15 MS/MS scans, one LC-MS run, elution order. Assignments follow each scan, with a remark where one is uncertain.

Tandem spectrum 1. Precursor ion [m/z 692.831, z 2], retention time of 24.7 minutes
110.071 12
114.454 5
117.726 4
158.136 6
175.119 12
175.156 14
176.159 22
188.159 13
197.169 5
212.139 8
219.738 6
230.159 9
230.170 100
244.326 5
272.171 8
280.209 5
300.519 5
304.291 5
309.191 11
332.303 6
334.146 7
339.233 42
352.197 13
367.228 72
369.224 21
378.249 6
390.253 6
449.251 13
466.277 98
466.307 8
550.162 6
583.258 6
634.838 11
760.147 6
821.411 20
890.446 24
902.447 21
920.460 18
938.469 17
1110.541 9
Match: [TMT6plex]-HPSGGSS[Phospho]PPPR 65% / [TMT6plex]-HPS[Phospho]GGSSPPPR 30%
The fragments leave the site open.
Protein: Pleckstrin homology domain-containing family A member 7 (PLEKHA7, Q6IQ23)
Precursor neutral mass: 1383.647 Da
Peak labels, taking the likeliest candidate: imm H 110.07; y1+ 175.12; cleaved tag 230.17; y2+ 272.17; a1+ 339.23; y3-NH3+ 352.20; b1+ 367.23; y3+ 369.22; y4-NH3+ 449.25; y4+ 466.28; b7-H3PO4+ 821.41; y10-H3PO4+ 920.46

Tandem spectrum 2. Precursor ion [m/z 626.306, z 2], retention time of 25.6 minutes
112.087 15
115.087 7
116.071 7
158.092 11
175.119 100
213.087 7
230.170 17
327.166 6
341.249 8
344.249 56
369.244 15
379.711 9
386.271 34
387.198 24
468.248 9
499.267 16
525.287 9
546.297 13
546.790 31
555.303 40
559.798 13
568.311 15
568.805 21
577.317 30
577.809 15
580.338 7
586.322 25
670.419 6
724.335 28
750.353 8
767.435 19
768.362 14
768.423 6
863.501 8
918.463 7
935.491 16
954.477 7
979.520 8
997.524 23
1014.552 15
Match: [TMT6plex]-RPNTS[Phospho]PDR 85%
Mods: a TMT 6/10/11-plex tag on the N-terminus and phosphorylation on S5
Theoretical neutral mass: 1250.5972 Da
Backbone bonds with an ion: 3 of 7
Protein: Zinc finger CCCH domain-containing protein 18 (ZC3H18, Q86VM9)
Precursor neutral mass: 1250.597 Da
Peak labels: imm R-NH3 112.09; y1-NH3+ 158.09; y1+ 175.12; cleaved tag 230.17; b1+ 386.27; y3+ 387.20; precursor-H3PO4++ 577.32; b3-NH3+ 580.34; b5-H3PO4+ 767.44; y7-H3PO4+ 768.36; b7-H3PO4+ 979.52

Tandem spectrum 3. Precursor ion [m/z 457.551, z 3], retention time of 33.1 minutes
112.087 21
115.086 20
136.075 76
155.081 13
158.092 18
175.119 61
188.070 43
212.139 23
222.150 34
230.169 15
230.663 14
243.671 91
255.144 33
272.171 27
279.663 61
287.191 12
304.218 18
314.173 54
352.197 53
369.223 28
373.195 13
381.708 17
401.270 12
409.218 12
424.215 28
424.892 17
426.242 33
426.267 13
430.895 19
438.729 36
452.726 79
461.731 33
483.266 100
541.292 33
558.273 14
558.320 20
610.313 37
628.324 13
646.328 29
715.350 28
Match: [TMT6plex]-GRDS[Phospho]YGGPPR 99%
Mods: a TMT 6/10/11-plex tag on the N-terminus and phosphorylation on S4
Theoretical neutral mass: 1369.6343 Da
Backbone bonds with an ion: 9 of 9
Precursor neutral mass: 1369.631 Da
Peak labels: imm R-NH3 112.09; imm Y 136.08; int GP 155.08; y1-NH3+ 158.09; y1+ 175.12; b2++ 222.15; cleaved tag 230.17; y2-NH3+ 255.14; y2+ 272.17; b3++ 279.66; b1+ 287.19; b4-H3PO4++ 314.17; y3-NH3+ 352.20; y3+ 369.22; y4-NH3+ 409.22; b6-H3PO4++ 424.22; precursor-H3PO4+++ 424.89; y4+ 426.24; b2-NH3+ 426.27; b7-H3PO4++ 452.73; y5+ 483.27; b3-NH3+ 541.29; b3+ 558.32; y6+ 646.33; y7-H3PO4+ 715.35

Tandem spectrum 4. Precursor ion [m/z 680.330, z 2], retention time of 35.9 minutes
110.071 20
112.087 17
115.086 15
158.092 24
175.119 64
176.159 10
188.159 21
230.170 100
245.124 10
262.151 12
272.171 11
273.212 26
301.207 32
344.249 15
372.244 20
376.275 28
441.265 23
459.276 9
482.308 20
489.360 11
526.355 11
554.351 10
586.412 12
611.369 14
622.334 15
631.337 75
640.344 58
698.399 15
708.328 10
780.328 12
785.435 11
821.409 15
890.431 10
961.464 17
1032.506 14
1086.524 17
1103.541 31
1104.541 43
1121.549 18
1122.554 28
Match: [TMT6plex]-AAS[Phospho]LGSSQSSR 99%
Mods: a TMT 6/10/11-plex tag on the N-terminus and phosphorylation on S3
Theoretical neutral mass: 1358.6394 Da
Backbone bonds with an ion: 6 of 10
Protein: Isoform 5 of Calpastatin (CAST, P20810-5)
Precursor neutral mass: 1358.645 Da
Peak labels: imm R-NH3 112.09; y1-NH3+ 158.09; y1+ 175.12; cleaved tag 230.17; y2-NH3+ 245.12; y2+ 262.15; a1+ 273.21; b1+ 301.21; a2+ 344.25; b2+ 372.24; b3-H3PO4+ 441.27; b4-H3PO4+ 554.35; b5-H3PO4+ 611.37; precursor-H3PO4++ 631.34; b6-H3PO4+ 698.40; y7+ 708.33; b7-H3PO4+ 785.44; y8+ 821.41; y9-H3PO4+ 890.43; y10-H3PO4+ 961.46

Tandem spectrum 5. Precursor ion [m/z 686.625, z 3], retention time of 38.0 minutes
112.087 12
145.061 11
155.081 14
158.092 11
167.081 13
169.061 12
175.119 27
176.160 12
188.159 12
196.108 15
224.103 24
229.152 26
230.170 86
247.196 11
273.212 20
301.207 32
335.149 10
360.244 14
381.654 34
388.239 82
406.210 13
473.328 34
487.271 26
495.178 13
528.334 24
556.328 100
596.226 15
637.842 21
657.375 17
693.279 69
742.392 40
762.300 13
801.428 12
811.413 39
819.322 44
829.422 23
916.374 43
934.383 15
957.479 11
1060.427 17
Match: [TMT6plex]-ASPAEGSAGSPGS[Phospho]PTC[Carbamidomethyl]C[Carbamidomethyl]R 98%
Mods: a TMT 6/10/11-plex tag on the N-terminus, phosphorylation on S13, carbamidomethylation on C16 and carbamidomethylation on C17
Theoretical neutral mass: 2056.8546 Da
Backbone bonds with an ion: 11 of 17
Protein: Killer cell lectin-like receptor subfamily G member 2 (KLRG2, A4D1S0)
Precursor neutral mass: 2056.853 Da
Peak labels: imm R-NH3 112.09; int GS 145.06; int PG 155.08; y1-NH3+ 158.09; y1+ 175.12; cleaved tag 230.17; a1+ 273.21; b1+ 301.21; y2+ 335.15; a2+ 360.24; y6-H3PO4++ 381.65; b2+ 388.24; y3+ 495.18; a4+ 528.33; b4+ 556.33; y4+ 596.23; y5+ 693.28; b6+ 742.39; y6-H3PO4+ 762.30; a7+ 801.43; b7-H2O+ 811.41; y7-H3PO4+ 819.32; b7+ 829.42; y8-H3PO4+ 916.37; b9+ 957.48; y10-H3PO4+ 1060.43

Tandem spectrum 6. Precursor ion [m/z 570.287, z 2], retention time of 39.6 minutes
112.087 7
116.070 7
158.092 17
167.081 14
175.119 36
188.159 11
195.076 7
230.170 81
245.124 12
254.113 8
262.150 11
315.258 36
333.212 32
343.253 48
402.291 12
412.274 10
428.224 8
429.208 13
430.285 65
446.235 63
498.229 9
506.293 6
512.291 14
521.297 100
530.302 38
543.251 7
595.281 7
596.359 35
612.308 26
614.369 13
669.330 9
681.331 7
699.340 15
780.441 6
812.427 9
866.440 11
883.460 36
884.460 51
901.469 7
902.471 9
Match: [TMT6plex]-LSPS[Phospho]PSSR 98%
Mods: a TMT 6/10/11-plex tag on the N-terminus and phosphorylation on S4
Theoretical neutral mass: 1138.5586 Da
Backbone bonds with an ion: 5 of 7
Precursor neutral mass: 1138.559 Da
Peak labels: imm R-NH3 112.09; y1-NH3+ 158.09; y1+ 175.12; cleaved tag 230.17; y2-NH3+ 245.12; y2+ 262.15; a1+ 315.26; b1+ 343.25; a2+ 402.29; b2-H2O+ 412.27; y4-H2O+ 428.22; y4-NH3+ 429.21; b2+ 430.29; y4+ 446.24; precursor-H3PO4++ 521.30; b4-H3PO4+ 596.36; y6-H3PO4+ 612.31; y7-H3PO4+ 699.34; b6-H3PO4+ 780.44

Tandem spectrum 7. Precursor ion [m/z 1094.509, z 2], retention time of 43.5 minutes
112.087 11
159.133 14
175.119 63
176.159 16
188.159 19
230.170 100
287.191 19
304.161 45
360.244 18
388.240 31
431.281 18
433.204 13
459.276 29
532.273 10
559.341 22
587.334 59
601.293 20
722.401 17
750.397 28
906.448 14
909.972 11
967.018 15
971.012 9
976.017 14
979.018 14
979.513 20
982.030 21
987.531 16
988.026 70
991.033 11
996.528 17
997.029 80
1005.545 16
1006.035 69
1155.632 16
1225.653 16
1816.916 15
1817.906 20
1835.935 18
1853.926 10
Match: [TMT6plex]-GTAQYSS[Phospho]QK[TMT6plex]S[Phospho]VEER 50% / [TMT6plex]-GTAQYS[Phospho]SQK[TMT6plex]S[Phospho]VEER 45%
The fragments leave the site open.
Protein: Plakophilin-2 (PKP2, Q99959)
Precursor neutral mass: 2187.003 Da
Peak labels, taking the likeliest candidate: imm R-NH3 112.09; y1+ 175.12; cleaved tag 230.17; b1+ 287.19; y2+ 304.16; a2+ 360.24; b2+ 388.24; a3+ 431.28; y3+ 433.20; b3+ 459.28; y4+ 532.27; a4+ 559.34; b4+ 587.33; y5-H3PO4+ 601.29; a5+ 722.40; b5+ 750.40; b7-H3PO4+ 906.45

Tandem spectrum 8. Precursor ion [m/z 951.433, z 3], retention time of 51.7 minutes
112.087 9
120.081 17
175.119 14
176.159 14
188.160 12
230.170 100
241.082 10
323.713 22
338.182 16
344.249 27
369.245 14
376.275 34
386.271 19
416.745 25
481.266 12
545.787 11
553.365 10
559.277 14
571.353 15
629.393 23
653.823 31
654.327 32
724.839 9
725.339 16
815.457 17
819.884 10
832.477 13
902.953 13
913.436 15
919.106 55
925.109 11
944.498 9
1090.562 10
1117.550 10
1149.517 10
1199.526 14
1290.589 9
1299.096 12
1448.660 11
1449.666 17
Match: [TMT6plex]-RIAC[Carbamidomethyl]EEEFS[Phospho]DSEEEGEGGRK[TMT6plex] 90%
Mods: a TMT 6/10/11-plex tag on the N-terminus, carbamidomethylation on C4, phosphorylation on S9 and a TMT 6/10/11-plex tag on K20
Theoretical neutral mass: 2851.2737 Da
Backbone bonds with an ion: 8 of 19
Protein: Histone deacetylase 1 (HDAC1, Q13547)
Precursor neutral mass: 2851.277 Da
Peak labels: imm R-NH3 112.09; imm F 120.08; cleaved tag 230.17; y4++ 323.71; y1+ 376.28; b1+ 386.27; y6++ 416.75; y7++ 481.27; y8++ 545.79; b3-NH3+ 553.37; b7++ 559.28; y4-NH3+ 629.39; y10++ 653.82; y10++ isotope 654.33; b10-H3PO4++ 724.84; y6-NH3+ 815.46; y6+ 832.48; y7-NH3+ 944.50; y8+ 1090.56; b7+ 1117.55; b10-H3PO4+ 1448.66; b10-H3PO4+ isotope 1449.67

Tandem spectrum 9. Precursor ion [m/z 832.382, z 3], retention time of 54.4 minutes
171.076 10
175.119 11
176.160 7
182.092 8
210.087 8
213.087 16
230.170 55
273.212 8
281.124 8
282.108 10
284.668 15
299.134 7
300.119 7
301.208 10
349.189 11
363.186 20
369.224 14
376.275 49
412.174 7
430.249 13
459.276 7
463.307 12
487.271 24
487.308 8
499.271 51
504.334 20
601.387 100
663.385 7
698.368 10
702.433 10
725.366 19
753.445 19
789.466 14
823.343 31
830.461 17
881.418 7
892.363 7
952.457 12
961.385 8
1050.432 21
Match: [TMT6plex]-AES[Phospho]PES[Phospho]SAIESTQSTPQK[TMT6plex] 50% / [TMT6plex]-AES[Phospho]PESS[Phospho]AIESTQSTPQK[TMT6plex] 35% / [TMT6plex]-AES[Phospho]PESSAIES[Phospho]TQSTPQK[TMT6plex] 10% / [TMT6plex]-AES[Phospho]PESSAIEST[Phospho]QSTPQK[TMT6plex] 5%
The fragments leave the site open.
Protein: Sister chromatid cohesion protein PDS5 homolog B (PDS5B, Q9NTI5)
Precursor neutral mass: 2494.124 Da
Peak labels, taking the likeliest candidate: cleaved tag 230.17; a1+ 273.21; b1+ 301.21; y1+ 376.28; b2+ 430.25; y2-NH3+ 487.31; b3-H3PO4+ 499.27; y2+ 504.33; y3+ 601.39; y4+ 702.43; b5-H3PO4+ 725.37; y5+ 789.47; b5+ 823.34; b6-H3PO4+ 892.36; b8-H3PO4+ 1050.43

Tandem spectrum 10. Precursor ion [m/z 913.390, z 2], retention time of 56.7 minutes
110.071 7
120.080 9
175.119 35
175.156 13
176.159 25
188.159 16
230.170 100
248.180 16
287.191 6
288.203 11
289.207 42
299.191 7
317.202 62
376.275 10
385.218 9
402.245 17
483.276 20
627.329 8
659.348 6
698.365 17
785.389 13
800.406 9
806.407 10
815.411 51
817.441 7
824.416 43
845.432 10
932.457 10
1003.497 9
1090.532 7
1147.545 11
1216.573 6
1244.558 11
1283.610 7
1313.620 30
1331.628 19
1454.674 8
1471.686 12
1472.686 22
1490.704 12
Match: [TMT6plex]-S[Phospho]PSGSAFGS[Phospho]QENLR 70% / [TMT6plex]-SPS[Phospho]GSAFGS[Phospho]QENLR 30%
The fragments leave the site open.
Protein: Dedicator of cytokinesis protein 7 (DOCK7, Q96N67)
Precursor neutral mass: 1824.765 Da
Peak labels, taking the likeliest candidate: imm F 120.08; y1+ 175.12; cleaved tag 230.17; y2+ 288.20; y3-NH3+ 385.22; y3+ 402.25; b3-H3PO4+ 483.28; b5-H3PO4+ 627.33; y5+ 659.35; b6-H3PO4+ 698.37; y7-H3PO4+ 785.39; b7-H3PO4+ 845.43; y8-H3PO4+ 932.46; y9-H3PO4+ 1003.50; y10-H3PO4+ 1090.53; y11-H3PO4+ 1147.55; y13-H3PO4+ 1331.63

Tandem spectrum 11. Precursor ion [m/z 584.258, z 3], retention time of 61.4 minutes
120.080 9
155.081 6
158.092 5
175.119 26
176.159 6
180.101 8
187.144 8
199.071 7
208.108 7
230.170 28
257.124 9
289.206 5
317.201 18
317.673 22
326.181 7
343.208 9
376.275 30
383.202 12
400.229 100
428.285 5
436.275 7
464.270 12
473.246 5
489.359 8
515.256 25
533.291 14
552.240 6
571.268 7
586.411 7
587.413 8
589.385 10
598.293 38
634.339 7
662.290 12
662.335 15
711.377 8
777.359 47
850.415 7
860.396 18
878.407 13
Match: [TMT6plex]-SFS[Phospho]EDTLM[Oxidation]DGPAR 98%
Mods: a TMT 6/10/11-plex tag on the N-terminus, phosphorylation on S3 and oxidation on M8
Theoretical neutral mass: 1749.7484 Da
Backbone bonds with an ion: 7 of 12
Protein: SH2 domain-containing protein 3A (SH2D3A, Q9BRG2)
Precursor neutral mass: 1749.752 Da
Peak labels: imm F 120.08; int GP 155.08; y1-NH3+ 158.09; y1+ 175.12; cleaved tag 230.17; a1+ 289.21; b1+ 317.20; y3-NH3+ 326.18; y3+ 343.21; y4-NH3+ 383.20; y4+ 400.23; a2+ 436.28; b2+ 464.27; y5+ 515.26; b3-H3PO4+ 533.29; y10-NH3++ 552.24; y6-CH4SO+ 598.29; y6+ 662.29; b4-H3PO4+ 662.34; y7-CH4SO+ 711.38; b5-H3PO4+ 777.36; b6-H3PO4+ 878.41

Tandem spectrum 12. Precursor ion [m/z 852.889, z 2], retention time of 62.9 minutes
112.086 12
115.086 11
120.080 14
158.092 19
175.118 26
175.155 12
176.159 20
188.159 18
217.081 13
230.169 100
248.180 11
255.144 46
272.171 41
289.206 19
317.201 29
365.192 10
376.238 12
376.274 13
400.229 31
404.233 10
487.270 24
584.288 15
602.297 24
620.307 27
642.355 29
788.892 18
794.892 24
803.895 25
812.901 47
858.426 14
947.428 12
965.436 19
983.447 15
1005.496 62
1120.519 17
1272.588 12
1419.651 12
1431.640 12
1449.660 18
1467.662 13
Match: [TMT6plex]-SST[Phospho]DFSELEQPR 98%
Mods: a TMT 6/10/11-plex tag on the N-terminus and phosphorylation on T3
Theoretical neutral mass: 1703.7607 Da
Backbone bonds with an ion: 9 of 11
Protein: Leucine zipper protein 1 (LUZP1, Q86V48)
Precursor neutral mass: 1703.763 Da
Peak labels: imm R-NH3 112.09; imm F 120.08; y1-NH3+ 158.09; y1+ 175.12; int SE 217.08; cleaved tag 230.17; y2-NH3+ 255.14; y2+ 272.17; a1+ 289.21; b1+ 317.20; a2+ 376.24; y3+ 400.23; b2+ 404.23; b3-H3PO4+ 487.27; b4-H3PO4+ 602.30; y5+ 642.36; precursor-H3PO4++ 803.90; y7+ 858.43; b7-H3PO4+ 965.44; y8+ 1005.50; y9+ 1120.52

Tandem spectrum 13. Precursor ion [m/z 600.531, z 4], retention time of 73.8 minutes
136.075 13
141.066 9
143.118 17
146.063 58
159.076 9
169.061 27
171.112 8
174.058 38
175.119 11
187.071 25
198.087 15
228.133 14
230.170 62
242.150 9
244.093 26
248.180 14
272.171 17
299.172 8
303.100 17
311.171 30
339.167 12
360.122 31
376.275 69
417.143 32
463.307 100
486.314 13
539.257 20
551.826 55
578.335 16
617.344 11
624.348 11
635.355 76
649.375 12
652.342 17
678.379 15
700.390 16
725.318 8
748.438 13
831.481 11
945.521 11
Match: [Acetyl]-MEGGLADGEPDRTS[Phospho]LLGDSK[TMT6plex] 60% / [Acetyl]-MEGGLADGEPDRT[Phospho]SLLGDSK[TMT6plex] 40%
The fragments leave the site open.
Protein: Oxysterol-binding protein-related protein 8 (OSBPL8, Q9BZF1)
Precursor neutral mass: 2398.095 Da
Peak labels, taking the likeliest candidate: int GL-CO 143.12; a1+ 146.06; int EG-CO 159.08; int EG-H2O 169.06; int GL 171.11; b1+ 174.06; int EG 187.07; int GGL 228.13; cleaved tag 230.17; int GLA 242.15; int EGG 244.09; int GGLA 299.17; b2+ 303.10; b3+ 360.12; y1+ 376.28; b4+ 417.14; y2+ 463.31; y3+ 578.34; y4-H2O+ 617.34; y4+ 635.36; y11-H3PO4++ 700.39; y5+ 748.44

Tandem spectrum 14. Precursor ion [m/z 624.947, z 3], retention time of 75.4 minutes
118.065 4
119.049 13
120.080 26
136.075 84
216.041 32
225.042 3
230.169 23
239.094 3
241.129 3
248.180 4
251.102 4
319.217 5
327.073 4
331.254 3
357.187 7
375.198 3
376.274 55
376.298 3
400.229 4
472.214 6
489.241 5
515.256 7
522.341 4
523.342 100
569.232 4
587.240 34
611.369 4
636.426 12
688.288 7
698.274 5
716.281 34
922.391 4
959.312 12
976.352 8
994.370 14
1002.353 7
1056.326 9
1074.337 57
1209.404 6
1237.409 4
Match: [Acetyl]-GTRDDEY[Phospho]DYLFK[TMT6plex] 95%
Mods: acetylation on the N-terminus, phosphorylation on Y7 and a TMT 6/10/11-plex tag on K12
Theoretical neutral mass: 1871.8182 Da
Backbone bonds with an ion: 9 of 11
Precursor neutral mass: 1871.819 Da
Peak labels: imm F 120.08; imm Y 136.08; imm Y(ph) 216.04; cleaved tag 230.17; b3+ 357.19; y1+ 376.27; b4+ 472.21; y2+ 523.34; b5-H2O+ 569.23; b5+ 587.24; y3+ 636.43; a6+ 688.29; b6-H2O+ 698.27; b6+ 716.28; b7+ 959.31; b8-H2O+ 1056.33; b8+ 1074.34; a9+ 1209.40; b9+ 1237.41

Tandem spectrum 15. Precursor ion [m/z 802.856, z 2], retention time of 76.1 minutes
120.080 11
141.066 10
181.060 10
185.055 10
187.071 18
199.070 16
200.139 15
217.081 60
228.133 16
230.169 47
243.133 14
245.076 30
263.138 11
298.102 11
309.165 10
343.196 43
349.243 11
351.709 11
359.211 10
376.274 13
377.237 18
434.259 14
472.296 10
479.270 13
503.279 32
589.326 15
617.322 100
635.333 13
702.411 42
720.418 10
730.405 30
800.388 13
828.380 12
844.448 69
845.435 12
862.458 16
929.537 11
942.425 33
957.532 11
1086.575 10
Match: [TMT6plex]-FGS[Phospho]NINLEADES 99%
Mods: a TMT 6/10/11-plex tag on the N-terminus and phosphorylation on S3
Theoretical neutral mass: 1603.6970 Da
Backbone bonds with an ion: 4 of 11
Protein: Prefoldin subunit 4 (PFDN4, Q9NQP4)
Precursor neutral mass: 1603.697 Da
Peak labels: imm F 120.08; int AD 187.07; int NI-CO 200.14; y2-H2O+ 217.08; int NI 228.13; cleaved tag 230.17; int LE 243.13; int DE 245.08; a1+ 349.24; b1+ 377.24; b2+ 434.26; b3-H3PO4+ 503.28; b4-H3PO4+ 617.32; b5-H3PO4+ 730.41; a5+ 800.39; b5+ 828.38; b6-H3PO4+ 844.45; b6+ 942.43; b7-H3PO4+ 957.53; b8-H3PO4+ 1086.58

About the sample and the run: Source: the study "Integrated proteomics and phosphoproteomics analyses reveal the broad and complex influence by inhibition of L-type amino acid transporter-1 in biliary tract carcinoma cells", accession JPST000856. Sample source (organism): Homo sapiens. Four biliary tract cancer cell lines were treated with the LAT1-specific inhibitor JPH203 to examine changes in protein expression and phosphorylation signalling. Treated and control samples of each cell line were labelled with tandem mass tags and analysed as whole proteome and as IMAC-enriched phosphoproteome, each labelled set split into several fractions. Protein digestion was performed with trypsin. Note that the instrument was Q Exactive.